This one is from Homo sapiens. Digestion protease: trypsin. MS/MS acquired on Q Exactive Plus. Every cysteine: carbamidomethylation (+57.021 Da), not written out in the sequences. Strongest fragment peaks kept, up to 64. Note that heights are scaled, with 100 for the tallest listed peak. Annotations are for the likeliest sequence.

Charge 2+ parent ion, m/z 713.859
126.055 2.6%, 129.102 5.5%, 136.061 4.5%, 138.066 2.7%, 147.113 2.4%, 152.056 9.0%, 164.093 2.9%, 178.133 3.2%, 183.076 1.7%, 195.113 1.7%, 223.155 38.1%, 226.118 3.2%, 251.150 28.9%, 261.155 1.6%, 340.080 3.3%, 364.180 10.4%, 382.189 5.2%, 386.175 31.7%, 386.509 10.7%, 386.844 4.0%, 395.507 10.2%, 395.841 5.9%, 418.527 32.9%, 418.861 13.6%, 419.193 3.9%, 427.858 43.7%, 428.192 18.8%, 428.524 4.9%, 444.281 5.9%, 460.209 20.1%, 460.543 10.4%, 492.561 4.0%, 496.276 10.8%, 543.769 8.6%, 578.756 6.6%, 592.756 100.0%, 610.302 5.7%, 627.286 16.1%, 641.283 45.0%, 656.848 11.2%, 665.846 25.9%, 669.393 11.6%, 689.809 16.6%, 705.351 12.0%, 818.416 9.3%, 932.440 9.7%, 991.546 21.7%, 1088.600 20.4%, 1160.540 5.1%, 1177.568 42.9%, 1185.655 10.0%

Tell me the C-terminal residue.
Lysine (K)

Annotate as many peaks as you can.
147.113: y1
261.155: y2
932.440: y9
251.150: b2
382.189: b3
610.302: b5
129.102: y1-H2O
364.180: b3-H2O
223.155: a2
705.351: parent-NH3^2

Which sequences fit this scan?
HIMIDLGTGNNNK
Conf.: 0.99
Other possibilities: none close

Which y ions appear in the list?
y1, y2 and y9.

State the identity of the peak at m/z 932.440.
The peak at m/z 932.440 is the ion y9, which here means the last 9 residues (DLGTGNNNK), charge 1+.